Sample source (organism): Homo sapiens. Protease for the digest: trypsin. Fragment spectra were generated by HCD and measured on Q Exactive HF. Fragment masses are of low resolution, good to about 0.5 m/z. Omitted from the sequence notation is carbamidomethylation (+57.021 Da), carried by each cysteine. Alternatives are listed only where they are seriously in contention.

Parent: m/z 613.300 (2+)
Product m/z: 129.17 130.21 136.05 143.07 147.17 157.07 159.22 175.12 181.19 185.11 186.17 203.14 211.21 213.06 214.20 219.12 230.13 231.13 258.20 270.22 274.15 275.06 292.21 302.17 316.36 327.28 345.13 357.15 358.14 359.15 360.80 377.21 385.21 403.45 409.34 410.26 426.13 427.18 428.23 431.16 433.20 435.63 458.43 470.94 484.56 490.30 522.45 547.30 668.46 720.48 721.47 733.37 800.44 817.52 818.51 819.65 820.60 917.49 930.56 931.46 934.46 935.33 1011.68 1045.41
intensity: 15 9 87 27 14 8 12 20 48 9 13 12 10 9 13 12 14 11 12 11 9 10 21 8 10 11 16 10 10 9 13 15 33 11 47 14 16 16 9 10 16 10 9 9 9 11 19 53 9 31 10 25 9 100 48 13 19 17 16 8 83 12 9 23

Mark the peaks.
y1 +R	175.12
y3 +TT	377.21
y4 +L	490.30
y5 +G	547.30
y6 +W	733.37
y8 +NS	934.46
b2 +YQ	292.21
y1-H2O	157.07
y2-H2O	258.20
y8-NH3	917.49
b2-H2O	274.15
b2-NH3	275.06
immonium W	159.22
y8 M+1	935.33

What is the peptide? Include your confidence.
YQNSWGLTTR
Assignment confidence: very high, 99%
Next best: none

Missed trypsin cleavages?
No, none.

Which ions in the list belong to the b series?
b2.

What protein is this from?
Bifunctional glutamate/proline--tRNA ligase (EPRS1, P07814), residues 1269 to 1278.